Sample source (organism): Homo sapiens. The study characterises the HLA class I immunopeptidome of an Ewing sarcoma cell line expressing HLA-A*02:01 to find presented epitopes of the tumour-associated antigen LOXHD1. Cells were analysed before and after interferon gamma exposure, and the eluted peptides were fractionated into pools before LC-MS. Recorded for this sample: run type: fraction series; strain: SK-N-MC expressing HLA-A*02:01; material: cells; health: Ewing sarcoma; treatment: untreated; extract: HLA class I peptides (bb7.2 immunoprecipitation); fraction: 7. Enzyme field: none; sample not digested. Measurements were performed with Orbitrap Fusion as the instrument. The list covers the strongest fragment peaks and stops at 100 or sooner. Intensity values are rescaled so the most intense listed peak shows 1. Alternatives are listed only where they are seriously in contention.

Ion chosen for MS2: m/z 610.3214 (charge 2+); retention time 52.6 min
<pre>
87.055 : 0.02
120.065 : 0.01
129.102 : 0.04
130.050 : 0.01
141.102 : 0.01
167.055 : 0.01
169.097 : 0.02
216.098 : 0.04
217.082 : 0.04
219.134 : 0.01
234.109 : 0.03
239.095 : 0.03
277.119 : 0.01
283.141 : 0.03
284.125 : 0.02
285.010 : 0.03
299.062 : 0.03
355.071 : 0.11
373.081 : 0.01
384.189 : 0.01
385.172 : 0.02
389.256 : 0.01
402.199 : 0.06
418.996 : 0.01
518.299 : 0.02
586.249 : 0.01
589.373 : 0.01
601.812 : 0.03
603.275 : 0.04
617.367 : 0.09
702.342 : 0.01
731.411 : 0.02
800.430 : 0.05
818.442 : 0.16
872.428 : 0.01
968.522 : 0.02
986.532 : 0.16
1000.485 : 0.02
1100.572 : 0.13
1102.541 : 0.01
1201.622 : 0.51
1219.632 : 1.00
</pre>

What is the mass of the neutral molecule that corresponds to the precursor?
Neutral mass = 2 × (m/z − 1.00728) = 1218.628 Da.

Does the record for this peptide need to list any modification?
Negative.

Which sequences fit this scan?
KLFEVGGSPANT
Certainty: 99%

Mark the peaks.
y(1) +T 120.065
y(2) +N 234.109
y(4) +PA 402.199
y(7) +GGS 603.275
y(8) +V 702.342
b(3) +KLF 389.256
b(4) +E 518.299
b(5) +V 617.367
b(7) +GG 731.411
b(8) +S 818.442
b(10) +PA 986.532
b(11) +N 1100.572
y(2)-H2O 216.098
y(2)-NH3 217.082
y(4)-H2O 384.189
y(4)-NH3 385.172
y(7)-NH3 586.249
b(8)-H2O 800.430
b(10)-H2O 968.522
a(5) 589.373
prec-NH3 2+ 601.812
prec 1219.632
PAN internal 283.141
Imm-N 87.055